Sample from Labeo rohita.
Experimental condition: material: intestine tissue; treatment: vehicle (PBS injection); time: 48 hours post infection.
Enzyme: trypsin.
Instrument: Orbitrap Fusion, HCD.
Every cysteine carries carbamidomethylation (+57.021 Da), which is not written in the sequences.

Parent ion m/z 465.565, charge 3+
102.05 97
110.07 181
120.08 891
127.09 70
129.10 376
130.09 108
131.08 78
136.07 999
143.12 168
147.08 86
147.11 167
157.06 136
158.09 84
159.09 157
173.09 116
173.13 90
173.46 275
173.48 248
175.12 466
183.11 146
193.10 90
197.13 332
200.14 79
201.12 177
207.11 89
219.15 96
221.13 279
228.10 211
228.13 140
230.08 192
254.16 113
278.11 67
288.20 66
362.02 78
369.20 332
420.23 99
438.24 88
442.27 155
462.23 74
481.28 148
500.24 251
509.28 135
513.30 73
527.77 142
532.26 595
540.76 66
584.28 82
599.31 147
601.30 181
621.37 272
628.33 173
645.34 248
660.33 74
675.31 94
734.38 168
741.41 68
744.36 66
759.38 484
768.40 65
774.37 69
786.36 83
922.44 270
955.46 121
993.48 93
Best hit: GGLSSAYNLYGHR
P(correct): 99%
Calculated monoisotopic mass: 1393.6739 Da
Explained intensity: 35%
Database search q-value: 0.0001
Neutral mass: 1393.673 Da
Annotation:
102.05 97 ?
110.07 181 imm. H
120.08 891 ?
127.09 70 ?
129.10 376 ?
130.09 108 ?
131.08 78 ?
136.07 999 imm. Y
143.12 168 ?
147.08 86 ?
147.11 167 ?
157.06 136 ?
158.09 84 y1-NH3
159.09 157 ?
173.09 116 ?
173.13 90 ?
173.46 275 ?
173.48 248 ?
175.12 466 y1
183.11 146 ?
193.10 90 ?
197.13 332 ?
200.14 79 a3
201.12 177 ?
207.11 89 ?
219.15 96 ?
221.13 279 ?
228.10 211 ?
228.13 140 b3
230.08 192 ?
254.16 113 ?
278.11 67 ?
288.20 66 ?
362.02 78 ?
369.20 332 y3
420.23 99 ?
438.24 88 ?
442.27 155 ?
462.23 74 internal-AYNL
481.28 148 ?
500.24 251 ?
509.28 135 ?
513.30 73 ?
527.77 142 ?
532.26 595 y4
540.76 66 y9 2+
584.28 82 y10 2+
599.31 147 ?
601.30 181 ?
621.37 272 ?
628.33 173 ?
645.34 248 y5
660.33 74 ?
675.31 94 ?
734.38 168 ?
741.41 68 ?
744.36 66 ?
759.38 484 y6
768.40 65 ?
774.37 69 ?
786.36 83 ?
922.44 270 y7
955.46 121 ?
993.48 93 y8